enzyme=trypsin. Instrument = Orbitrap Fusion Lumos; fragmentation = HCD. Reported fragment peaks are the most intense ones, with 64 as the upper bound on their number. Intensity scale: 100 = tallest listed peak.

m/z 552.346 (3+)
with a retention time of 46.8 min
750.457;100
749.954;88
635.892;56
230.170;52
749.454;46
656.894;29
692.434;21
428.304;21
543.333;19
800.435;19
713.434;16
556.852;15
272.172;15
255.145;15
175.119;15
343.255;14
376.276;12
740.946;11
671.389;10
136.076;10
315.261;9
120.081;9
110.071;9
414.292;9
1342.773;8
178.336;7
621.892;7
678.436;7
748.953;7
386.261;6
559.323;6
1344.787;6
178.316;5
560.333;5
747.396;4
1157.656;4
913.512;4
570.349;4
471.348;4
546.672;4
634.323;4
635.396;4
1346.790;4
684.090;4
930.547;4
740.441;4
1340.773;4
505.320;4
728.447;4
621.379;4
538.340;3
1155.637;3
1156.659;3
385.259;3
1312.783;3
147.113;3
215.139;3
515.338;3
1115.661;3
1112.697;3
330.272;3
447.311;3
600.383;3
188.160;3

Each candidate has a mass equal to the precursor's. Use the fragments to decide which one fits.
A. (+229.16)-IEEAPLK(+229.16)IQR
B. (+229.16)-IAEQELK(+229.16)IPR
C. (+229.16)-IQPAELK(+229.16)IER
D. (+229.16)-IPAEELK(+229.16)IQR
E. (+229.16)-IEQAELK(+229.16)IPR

Answer: B
Tally of matched b and y ions: 5 for A, 17 for B, 5 for C, 5 for D and 13 for E.

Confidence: near certain, 99%
Fragment matches: 175.119 = y1, 272.172 = y2, 385.259 = y3, 428.304 = y5^2, 1112.697 = y7, 556.852 = y7^2, 621.379 = y8^2, 1312.783 = y9, 656.894 = y9^2, 343.255 = b1, 414.292 = b2, 543.333 = b3, 671.389 = b4, 800.435 = b5, 913.512 = b6, 635.892 = b7^2, 692.434 = b8^2, 255.145 = y2-NH3, 315.261 = a1, 515.338 = a3, 546.672 = p-NH3^3, 728.447 = internal-QELK(+229.16), 230.170 = intact tag